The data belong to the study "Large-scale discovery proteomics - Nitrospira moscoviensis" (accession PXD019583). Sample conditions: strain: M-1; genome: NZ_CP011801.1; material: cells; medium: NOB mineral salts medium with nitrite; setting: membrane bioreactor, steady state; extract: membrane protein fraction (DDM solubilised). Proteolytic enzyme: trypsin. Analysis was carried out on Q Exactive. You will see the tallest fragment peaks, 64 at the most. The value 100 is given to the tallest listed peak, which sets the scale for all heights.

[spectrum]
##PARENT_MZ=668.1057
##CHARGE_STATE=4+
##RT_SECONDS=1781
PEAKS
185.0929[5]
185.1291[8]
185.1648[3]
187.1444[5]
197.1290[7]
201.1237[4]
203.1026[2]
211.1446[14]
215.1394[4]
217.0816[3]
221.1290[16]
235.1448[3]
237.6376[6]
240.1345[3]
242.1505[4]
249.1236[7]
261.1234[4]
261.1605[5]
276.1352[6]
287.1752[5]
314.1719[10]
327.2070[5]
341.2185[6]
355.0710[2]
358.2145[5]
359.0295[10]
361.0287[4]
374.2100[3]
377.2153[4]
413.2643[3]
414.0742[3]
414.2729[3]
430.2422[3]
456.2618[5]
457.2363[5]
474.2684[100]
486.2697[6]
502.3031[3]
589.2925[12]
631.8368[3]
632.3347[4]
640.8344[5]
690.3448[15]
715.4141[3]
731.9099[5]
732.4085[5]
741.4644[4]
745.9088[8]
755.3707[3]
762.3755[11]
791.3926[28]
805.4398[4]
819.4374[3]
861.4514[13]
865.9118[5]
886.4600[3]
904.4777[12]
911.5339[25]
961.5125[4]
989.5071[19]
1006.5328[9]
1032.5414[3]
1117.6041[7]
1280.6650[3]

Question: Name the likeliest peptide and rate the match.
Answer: TFVREEVQKYPLFQLTTDPTTR (99%)

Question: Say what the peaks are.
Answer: {"internal TT-H2O": 185.0929, "internal LT-CO": 187.1444, "internal LT-H2O": 197.1290, "internal TT": 203.1026, "internal PL": 211.1446, "internal LT": 215.1394, "internal TD": 217.0816, "a2": 221.1290, "y4++": 237.6376, "internal QL": 242.1505, "b2": 249.1236, "internal YP": 261.1234, "internal LF": 261.1605, "internal FQ": 276.1352, "internal PLF": 358.2145, "internal YPL": 374.2100, "y3": 377.2153, "y4-H2O": 456.2618, "y4-NH3": 457.2363, "y4": 474.2684, "internal PLFQ": 486.2697, "internal KYPL": 502.3031, "y5": 589.2925, "b10-H2O++": 631.8368, "b10-H2O++ isotope": 632.3347, "b10++": 640.8344, "y6": 690.3448, "b12++": 745.9088, "b6": 762.3755, "y7": 791.3926, "b13++": 819.4374, "b7": 861.4514, "y8-H2O": 886.4600, "y8": 904.4777, "a8": 961.5125, "b8": 989.5071, "y9": 1032.5414, "b9": 1117.6041, "b10": 1280.6650}

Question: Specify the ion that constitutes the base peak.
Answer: m/z 474.2684 is identified as y4, representing the last 4 residues (PTTR), charge 1+.

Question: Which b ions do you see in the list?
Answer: b2, b6, b7, b8, b9, b10, b12 and b13.

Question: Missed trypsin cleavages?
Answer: 2; cleavage was missed after R4 and K9.